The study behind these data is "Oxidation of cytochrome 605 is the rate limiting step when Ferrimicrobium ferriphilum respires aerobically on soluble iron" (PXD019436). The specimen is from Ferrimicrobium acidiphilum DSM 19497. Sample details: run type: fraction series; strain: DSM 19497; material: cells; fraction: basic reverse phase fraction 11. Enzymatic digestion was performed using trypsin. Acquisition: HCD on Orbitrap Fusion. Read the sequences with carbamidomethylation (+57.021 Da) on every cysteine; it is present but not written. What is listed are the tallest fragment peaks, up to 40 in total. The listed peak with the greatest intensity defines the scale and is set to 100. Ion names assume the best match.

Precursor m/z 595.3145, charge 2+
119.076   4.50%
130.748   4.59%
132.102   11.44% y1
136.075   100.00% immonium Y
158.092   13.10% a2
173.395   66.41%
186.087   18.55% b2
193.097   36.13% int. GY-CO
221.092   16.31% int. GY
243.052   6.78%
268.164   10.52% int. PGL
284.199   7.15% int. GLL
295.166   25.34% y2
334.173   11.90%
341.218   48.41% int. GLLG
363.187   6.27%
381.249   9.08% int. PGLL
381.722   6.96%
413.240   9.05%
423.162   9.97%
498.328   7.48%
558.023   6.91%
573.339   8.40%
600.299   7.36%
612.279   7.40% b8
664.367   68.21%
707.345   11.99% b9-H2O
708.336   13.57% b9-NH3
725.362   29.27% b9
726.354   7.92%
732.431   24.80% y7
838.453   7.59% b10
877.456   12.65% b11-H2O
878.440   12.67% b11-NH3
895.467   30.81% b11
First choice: NAGGSAPGLLGYL (confidence 99%)
Molecular formula: C53H84N14O17; Monoisotopic mass: 1188.6139 Da; Error: +0.5 ppm; Matched intensity: 66%; Protein: Glycosyltransferase RgtA/B/C/D-like domain-containing protein (FEAC_29130, A0A0D8FQC8); Residues: 265-277